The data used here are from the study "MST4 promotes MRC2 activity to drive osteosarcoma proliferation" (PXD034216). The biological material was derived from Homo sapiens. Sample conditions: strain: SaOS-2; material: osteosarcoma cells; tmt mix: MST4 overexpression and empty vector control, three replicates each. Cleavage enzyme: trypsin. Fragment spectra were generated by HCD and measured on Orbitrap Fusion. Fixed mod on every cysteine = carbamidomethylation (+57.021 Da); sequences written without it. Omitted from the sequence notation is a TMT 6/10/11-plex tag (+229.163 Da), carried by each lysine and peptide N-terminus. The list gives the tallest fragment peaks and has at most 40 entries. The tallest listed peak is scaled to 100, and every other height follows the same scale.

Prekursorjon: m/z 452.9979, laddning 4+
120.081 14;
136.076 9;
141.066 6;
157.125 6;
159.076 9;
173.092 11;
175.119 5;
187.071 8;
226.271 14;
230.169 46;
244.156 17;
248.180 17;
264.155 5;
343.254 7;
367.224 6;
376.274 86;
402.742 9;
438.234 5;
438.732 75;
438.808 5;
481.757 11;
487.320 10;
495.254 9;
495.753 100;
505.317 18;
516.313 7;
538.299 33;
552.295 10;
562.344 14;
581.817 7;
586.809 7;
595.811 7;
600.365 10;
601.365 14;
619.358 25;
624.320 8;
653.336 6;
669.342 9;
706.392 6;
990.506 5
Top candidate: FRPMDNLSGGEK [confident, 99%]
Modified residues: only the fixed ones; Matched intensity: 66%; Bonds covered: 7 of 11; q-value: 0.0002; From protein: Structural maintenance of chromosomes protein 1A (SMC1A, Q14683); Location: 1122-1133; Organism: Homo sapiens
Identified fragments:
  376.274 y1
  505.317 y2
  619.358 y4
  706.392 y5
  438.732 b5²⁺
  990.506 b6
  495.753 b6²⁺
  552.295 b7²⁺
  595.811 b8²⁺
  624.320 b9²⁺
  244.156 y2-H2O²⁺
  516.313 b2-NH3
  586.809 b8-H2O²⁺
  159.076 int. GE-CO
  187.071 int. GE
  120.081 immonium F
  230.169 intact tag